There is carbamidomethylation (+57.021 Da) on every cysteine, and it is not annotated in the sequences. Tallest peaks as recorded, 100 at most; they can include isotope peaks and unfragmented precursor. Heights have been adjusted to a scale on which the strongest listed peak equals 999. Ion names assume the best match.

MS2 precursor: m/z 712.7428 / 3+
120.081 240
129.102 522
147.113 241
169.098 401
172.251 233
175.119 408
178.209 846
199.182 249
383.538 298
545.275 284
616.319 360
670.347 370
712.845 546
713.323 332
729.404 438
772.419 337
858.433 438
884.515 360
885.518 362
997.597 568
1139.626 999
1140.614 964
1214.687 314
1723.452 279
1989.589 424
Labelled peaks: 175.119 y1; 545.275 y4; 616.319 y5; 729.404 y6; 858.433 y7; 1139.626 y10; 884.515 b8; 997.597 b9; 885.518 b8 13C
Top hit: KISNVQTIIPALELANQQR, 90%
PTMs: none; Matched intensity: 39%; Backbone bonds with an ion: 7 of 18; Observed mass: 2135.207 Da; Residues the ladder does not order: K1-I8, P10-L12, N16-Q18

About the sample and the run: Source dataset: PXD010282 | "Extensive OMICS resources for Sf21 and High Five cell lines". Species listed for the study: Spodoptera frugiperda and Trichoplusia ni. Sample conditions: strain: High Five; material: cells; extract: tryptic peptides, high pH reversed-phase prefractionated; method: MaxQuant Andromeda peak list, HCD FTMS. For digestion, trypsin was used. The peak lists were processed by MaxQuant, which moves fragments of known charge to their 1+ m/z.